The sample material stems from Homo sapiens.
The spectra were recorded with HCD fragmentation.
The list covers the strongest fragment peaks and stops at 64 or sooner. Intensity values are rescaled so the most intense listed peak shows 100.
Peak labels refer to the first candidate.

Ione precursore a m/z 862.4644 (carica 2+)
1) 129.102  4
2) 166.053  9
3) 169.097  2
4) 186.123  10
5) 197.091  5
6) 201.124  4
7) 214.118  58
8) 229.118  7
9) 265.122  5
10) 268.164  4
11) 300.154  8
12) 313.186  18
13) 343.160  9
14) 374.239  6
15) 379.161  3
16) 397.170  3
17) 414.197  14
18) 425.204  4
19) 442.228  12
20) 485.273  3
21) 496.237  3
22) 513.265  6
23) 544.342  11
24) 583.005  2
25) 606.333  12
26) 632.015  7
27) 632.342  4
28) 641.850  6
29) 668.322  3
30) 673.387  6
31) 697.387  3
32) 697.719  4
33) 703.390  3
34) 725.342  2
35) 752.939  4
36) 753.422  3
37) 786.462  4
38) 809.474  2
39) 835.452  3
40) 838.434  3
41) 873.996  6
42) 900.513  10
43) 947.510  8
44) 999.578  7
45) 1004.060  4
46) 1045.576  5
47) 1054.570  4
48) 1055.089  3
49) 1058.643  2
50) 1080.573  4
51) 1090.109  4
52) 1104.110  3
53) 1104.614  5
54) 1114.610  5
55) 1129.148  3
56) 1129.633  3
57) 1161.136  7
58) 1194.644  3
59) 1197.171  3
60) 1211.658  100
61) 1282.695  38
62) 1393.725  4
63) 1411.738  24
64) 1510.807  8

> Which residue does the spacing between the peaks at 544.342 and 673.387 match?
Spacing 129.045 -> glutamate (E), residue mass 129.043.

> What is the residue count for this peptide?
It has 17 residues.

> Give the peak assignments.
374.239 is y4+, 544.342 is y6+ +GL, 673.387 is y7+ +E, 786.462 is y8+ +L, 900.513 is y9+ +N, 999.578 is y10+ +V, 1114.610 is y11+ +D, 1211.658 is y12+ +P, 606.333 is y12++, 1282.695 is y13+ +A, 641.850 is y13++, 1411.738 is y14+ +E, 1510.807 is y15+ +V, 214.118 is b2+ +VN, 313.186 is b3+ +V, 442.228 is b4+ +E, 513.265 is b5+ +A, 725.342 is b7+ +PD, 1393.725 is y14-H2O+, 197.091 is b2-NH3+, 425.204 is b4-NH3+, 496.237 is b5-NH3+, 186.123 is a2+, 485.273 is a5+, 169.097 is internal AP, 201.124 is internal VE-CO, 229.118 is internal VE, 300.154 is internal VEA, 343.160 is internal NVE, 414.197 is internal NVEA, 668.322 is internal PDVNLE

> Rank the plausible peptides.
VNVEAPDVNLEGLGGKL [0.99]